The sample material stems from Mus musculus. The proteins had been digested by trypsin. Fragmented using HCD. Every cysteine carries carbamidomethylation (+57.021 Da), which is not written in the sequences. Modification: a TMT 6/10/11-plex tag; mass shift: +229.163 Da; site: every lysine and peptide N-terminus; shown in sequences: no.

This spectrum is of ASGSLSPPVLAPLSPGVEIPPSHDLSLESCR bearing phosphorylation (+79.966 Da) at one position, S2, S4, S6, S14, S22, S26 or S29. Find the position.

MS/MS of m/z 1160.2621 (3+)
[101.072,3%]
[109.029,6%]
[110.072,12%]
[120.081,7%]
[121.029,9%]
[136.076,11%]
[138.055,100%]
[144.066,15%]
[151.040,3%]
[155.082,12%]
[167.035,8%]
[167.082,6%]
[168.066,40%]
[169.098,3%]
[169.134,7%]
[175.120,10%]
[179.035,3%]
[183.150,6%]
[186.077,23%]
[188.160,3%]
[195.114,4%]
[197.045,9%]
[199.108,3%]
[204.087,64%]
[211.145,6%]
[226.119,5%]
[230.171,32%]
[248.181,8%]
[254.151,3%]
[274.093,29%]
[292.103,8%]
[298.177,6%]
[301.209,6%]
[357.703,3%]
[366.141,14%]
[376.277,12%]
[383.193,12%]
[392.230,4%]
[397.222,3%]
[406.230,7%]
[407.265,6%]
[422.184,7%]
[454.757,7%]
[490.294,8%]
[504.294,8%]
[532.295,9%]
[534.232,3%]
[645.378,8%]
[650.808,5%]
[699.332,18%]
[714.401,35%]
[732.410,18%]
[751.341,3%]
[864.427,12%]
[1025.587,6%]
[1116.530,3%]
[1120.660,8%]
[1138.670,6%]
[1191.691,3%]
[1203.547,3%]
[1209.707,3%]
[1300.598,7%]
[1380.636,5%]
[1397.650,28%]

S14 is the modified position, so the peptide reads ASGSLSPPVLAPLS[Phospho]PGVEIPPSHDLSLESCR. Fits S14, not S6: b(6) at 732.410, b(9) at 1025.587 and b(10) at 1138.670. y(12)++ at 699.332, y(11) at 1300.598 and y(12) at 1397.650 can be matched with the modification on S14, but not with it on S22. Localization to S14 is in line with b(4) at 532.295, b(5) at 645.378 and b(6) at 732.410; localization to S4 is not.

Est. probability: 95%
Fragment assignments: Imm-H 110.072; y(1) 175.120; tag ion 230.171; int PGV 254.151; int LSP 298.177; b(1) 301.209; int PGVE 383.193; int PPVL 407.265; y(3) 422.184; b(4) 532.295; int PPSHD 534.232; b(5) 645.378; y(11)++ 650.808; y(12)++ 699.332; b(6)-H2O 714.401; b(6) 732.410; y(6) 751.341; y(7) 864.427; b(9) 1025.587; b(10)-H2O 1120.660; b(10) 1138.670; b(11)-H2O 1191.691; y(10) 1203.547; b(11) 1209.707; y(11) 1300.598; y(12)-NH3 1380.636; y(12) 1397.650